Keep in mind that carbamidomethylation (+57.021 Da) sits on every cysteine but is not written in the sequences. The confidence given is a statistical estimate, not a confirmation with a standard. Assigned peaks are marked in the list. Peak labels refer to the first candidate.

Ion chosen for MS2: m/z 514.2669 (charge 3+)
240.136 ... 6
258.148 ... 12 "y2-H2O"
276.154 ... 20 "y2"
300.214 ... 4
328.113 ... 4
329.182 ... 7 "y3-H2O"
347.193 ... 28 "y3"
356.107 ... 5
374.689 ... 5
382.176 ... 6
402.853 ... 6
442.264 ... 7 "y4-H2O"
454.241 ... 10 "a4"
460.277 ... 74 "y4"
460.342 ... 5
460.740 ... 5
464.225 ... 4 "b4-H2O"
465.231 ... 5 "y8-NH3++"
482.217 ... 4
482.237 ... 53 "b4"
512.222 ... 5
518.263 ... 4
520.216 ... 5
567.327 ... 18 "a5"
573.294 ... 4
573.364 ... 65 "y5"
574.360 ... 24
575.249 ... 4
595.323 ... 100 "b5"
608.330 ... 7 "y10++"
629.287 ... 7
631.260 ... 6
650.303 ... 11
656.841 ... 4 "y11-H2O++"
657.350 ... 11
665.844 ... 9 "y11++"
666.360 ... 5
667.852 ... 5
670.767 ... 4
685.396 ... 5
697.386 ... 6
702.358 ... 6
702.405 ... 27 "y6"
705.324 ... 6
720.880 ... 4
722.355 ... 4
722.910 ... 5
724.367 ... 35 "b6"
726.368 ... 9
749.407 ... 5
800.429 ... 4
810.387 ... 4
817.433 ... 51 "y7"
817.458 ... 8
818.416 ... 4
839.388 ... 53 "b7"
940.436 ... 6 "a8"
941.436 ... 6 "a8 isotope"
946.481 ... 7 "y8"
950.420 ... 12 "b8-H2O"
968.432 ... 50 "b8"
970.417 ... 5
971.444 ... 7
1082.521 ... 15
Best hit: [Glu->pyro-Glu]-EVDRLEDELLAEK (0.70); or other (0.30)

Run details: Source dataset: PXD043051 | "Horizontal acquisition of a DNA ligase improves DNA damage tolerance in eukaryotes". This one is from Adineta vaga. Sample details: material: whole animal soluble protein extract. The digesting enzyme was trypsin. Instrument used: timsTOF Pro.